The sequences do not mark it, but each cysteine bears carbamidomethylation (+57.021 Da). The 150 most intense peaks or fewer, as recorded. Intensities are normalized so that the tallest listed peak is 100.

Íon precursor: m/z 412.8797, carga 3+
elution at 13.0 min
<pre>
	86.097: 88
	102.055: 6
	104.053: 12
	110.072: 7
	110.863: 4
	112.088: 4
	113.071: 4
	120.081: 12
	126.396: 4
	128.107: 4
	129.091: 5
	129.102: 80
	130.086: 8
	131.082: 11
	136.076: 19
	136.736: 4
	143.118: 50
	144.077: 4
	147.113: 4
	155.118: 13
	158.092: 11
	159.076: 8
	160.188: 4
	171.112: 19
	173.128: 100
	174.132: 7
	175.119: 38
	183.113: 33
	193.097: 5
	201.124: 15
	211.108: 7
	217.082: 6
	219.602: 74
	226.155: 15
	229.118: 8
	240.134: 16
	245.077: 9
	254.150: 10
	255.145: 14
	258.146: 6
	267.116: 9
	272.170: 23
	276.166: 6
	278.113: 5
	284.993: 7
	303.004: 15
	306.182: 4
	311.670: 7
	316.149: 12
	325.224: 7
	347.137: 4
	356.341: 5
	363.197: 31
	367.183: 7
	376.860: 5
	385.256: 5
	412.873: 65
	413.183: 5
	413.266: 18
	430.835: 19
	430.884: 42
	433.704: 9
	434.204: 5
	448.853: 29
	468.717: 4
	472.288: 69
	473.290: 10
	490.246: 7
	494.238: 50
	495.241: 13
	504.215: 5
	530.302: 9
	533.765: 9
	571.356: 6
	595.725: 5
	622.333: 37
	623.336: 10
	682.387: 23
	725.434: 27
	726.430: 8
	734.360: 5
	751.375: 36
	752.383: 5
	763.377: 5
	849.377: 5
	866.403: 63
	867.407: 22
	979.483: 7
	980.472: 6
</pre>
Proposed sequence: VASIDEKMSTR
Estimated confidence: secure, 99%
Elemental formula: C50H89N15O19S
Precursor error: -0.6 ppm
Matched intensity: 38%
Protein: 5-methyltetrahydropteroyltriglutamate--homocysteine methyltransferase (MET6, P05694)
Residues: 409-419
Species: Saccharomyces cerevisiae
Observed mass: 1235.617 Da
Assignments:
m/z 86.097: imm L/I
m/z 102.055: imm E
m/z 104.053: imm M
m/z 112.088: imm R-NH3
m/z 143.118: a2
m/z 158.092: y1-NH3
m/z 171.112: b2
m/z 175.119: y1
m/z 240.134: b3-H2O
m/z 258.146: b3
m/z 276.166: y2
m/z 311.670: y5++
m/z 316.149: internal-SID
m/z 363.197: y3
m/z 367.183: y6-H2O++
m/z 433.704: y7++
m/z 434.204: y7++ isotope
m/z 490.246: y8++
m/z 494.238: y4
m/z 495.241: y4 isotope
m/z 533.765: y9++
m/z 622.333: y5
m/z 623.336: y5 isotope
m/z 751.375: y6
m/z 752.383: y6 isotope
m/z 849.377: y7-NH3
m/z 866.403: y7
m/z 867.407: y7 isotope
m/z 979.483: y8

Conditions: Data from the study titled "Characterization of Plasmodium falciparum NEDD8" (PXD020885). Sample source (organism): Saccharomyces cerevisiae. Anti-HA immunoprecipitation from yeast lysates; eluates run briefly into a 12% SDS-PAGE gel, single band excised, reduced, alkylated and trypsin digested in-gel, C18 ZipTip desalted; LC-MS/MS on a Q Exactive HF with HCD fragmentation. Sample conditions: strain: BY4741; material: anti-HA immunoprecipitate of cell lysate; genotype: rub1 deletion expressing HA-tagged yeast Rub1; treatment: anti-HA immunoprecipitation; medium: YPD; extract: in-gel tryptic digest. Protease for the digest: trypsin. Which instrument and fragmentation? Q Exactive HF and HCD.